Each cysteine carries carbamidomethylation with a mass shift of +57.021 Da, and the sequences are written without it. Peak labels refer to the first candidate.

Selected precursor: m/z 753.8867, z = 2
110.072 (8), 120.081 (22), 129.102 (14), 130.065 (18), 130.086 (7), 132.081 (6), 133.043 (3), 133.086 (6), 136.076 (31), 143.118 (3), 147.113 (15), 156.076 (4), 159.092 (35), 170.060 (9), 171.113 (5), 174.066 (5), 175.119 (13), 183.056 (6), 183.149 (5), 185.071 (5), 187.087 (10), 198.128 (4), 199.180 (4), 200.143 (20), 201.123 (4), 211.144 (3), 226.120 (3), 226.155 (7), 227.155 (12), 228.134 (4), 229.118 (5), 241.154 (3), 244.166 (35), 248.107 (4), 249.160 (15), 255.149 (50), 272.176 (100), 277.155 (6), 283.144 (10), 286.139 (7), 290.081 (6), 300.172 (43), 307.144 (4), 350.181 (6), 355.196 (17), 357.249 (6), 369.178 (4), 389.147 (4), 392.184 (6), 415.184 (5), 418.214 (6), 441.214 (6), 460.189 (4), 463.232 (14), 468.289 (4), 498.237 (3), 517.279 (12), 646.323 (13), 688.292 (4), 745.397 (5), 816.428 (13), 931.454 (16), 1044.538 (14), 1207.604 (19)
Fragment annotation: 272.176 -> a2; 300.172 -> b2; 244.166 -> y2; 159.092 -> imm W; 136.076 -> imm Y; 1207.604 -> y10; 931.454 -> y8; 249.160 -> internal LY-CO; 147.113 -> y1; 463.232 -> b3; 129.102 -> y1-H2O; 1044.538 -> y9; 816.428 -> y7; 646.323 -> y5; 517.279 -> y4; 226.155 -> y2-H2O; 130.086 -> y1-NH3; 286.139 -> internal DAV; 357.249 -> y3; 392.184 -> internal YLD; 277.155 -> internal LY; 290.081 -> internal EC; 229.118 -> internal LD; 183.149 -> internal LP-CO; 745.397 -> y6; 415.184 -> internal DAVE; 171.113 -> internal AV; 389.147 -> internal VEC; 201.123 -> internal LD-CO; 460.189 -> internal AVEC; 143.118 -> internal AV-CO; 211.144 -> internal LP; 133.043 -> imm C(cam)
Top hit: WLYLDAVECLPK (confidence 99%)
Chemical formula: C71H107N15O19S
Calculated monoisotopic mass: 1505.7588 Da
Intensity explained: 64%
Cleavages seen: 10 of 11
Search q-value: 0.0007
Protein: E1 ubiquitin-activating enzyme (LOC118269427, A0A2H1X2R9)
Residues: 413-424
Observed mass: 1505.759 Da
Cleavage: one end was not made by the enzyme

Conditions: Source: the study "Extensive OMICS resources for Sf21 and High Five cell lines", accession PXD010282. Organisms in this study: Spodoptera frugiperda and Trichoplusia ni. Peptides were generated by digestion with trypsin. Multiply charged fragments may be listed at their singly charged m/z, since the data were charge-deconvoluted.